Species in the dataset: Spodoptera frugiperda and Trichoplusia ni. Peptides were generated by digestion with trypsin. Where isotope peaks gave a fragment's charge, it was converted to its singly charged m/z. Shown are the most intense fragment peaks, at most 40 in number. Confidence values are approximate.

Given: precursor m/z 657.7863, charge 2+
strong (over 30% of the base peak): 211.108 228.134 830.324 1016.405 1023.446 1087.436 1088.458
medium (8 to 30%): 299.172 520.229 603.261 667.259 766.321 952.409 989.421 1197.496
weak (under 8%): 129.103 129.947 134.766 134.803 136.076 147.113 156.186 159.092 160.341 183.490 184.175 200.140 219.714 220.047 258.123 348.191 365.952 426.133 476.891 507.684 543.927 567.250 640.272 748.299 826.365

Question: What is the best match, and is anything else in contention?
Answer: VQAWYM(+15.99)DEEK 99%

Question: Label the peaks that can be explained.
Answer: 129.103 -> y1-H2O | 136.076 -> immonium Y | 147.113 -> y1 | 159.092 -> immonium W | 200.140 -> a2 | 211.108 -> b2-NH3 | 228.134 -> b2 | 258.123 -> int AW | 299.172 -> b3 | 426.133 -> int YM(+15.99)D | 520.229 -> y4 | 603.261 -> y5-CH4SO | 667.259 -> y5 | 766.321 -> y6-CH4SO | 830.324 -> y6 | 952.409 -> y7-CH4SO | 1016.405 -> y7 | 1023.446 -> y8-CH4SO | 1087.436 -> y8 | 1197.496 -> y9-H2O

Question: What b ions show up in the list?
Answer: b2 and b3.

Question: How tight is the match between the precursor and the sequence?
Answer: Expected m/z 657.7872; deviation -1.3 ppm.